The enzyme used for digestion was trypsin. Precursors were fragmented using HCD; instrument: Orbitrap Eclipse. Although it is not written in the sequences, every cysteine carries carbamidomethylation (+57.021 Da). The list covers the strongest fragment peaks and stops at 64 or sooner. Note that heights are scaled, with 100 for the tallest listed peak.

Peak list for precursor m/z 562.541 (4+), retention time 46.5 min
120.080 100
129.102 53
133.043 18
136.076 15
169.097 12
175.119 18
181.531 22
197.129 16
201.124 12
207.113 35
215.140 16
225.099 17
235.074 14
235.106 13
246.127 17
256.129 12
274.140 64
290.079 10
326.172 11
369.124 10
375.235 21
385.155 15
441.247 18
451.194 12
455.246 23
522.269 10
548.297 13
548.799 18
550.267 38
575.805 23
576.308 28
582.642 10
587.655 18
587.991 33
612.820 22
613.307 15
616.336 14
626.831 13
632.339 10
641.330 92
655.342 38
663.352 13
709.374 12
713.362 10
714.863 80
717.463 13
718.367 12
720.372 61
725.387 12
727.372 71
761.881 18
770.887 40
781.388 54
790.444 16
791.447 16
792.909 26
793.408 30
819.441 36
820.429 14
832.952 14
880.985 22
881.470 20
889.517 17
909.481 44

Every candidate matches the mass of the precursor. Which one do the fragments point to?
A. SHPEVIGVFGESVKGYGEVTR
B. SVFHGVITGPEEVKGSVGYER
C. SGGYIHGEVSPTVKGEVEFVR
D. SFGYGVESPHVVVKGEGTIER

Chosen: A (SHPEVIGVFGESVKGYGEVTR). b and y ions matched in the spectrum: 16 for A, 1 for B, 1 for C and 2 for D.

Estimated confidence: 99%
Matched peaks: F immonium (120.080), y12²⁺ (641.330), y13²⁺ (714.863), b7 (720.372), y7 (781.388), y8 (909.481), b5 (550.267), b8 (819.441), y15²⁺ iso1 (793.408), y15²⁺ (792.909), y8²⁺ (455.246), y11²⁺ (612.820), y3 (375.235), y1 (175.119), b2 (225.099), a8 (791.447), Y immonium (136.076), b6 (663.352), y10²⁺ (548.297), b14-NH3²⁺ (725.387), b4 (451.194), internal VT (201.124), internal PEV (326.172), a5 (522.269)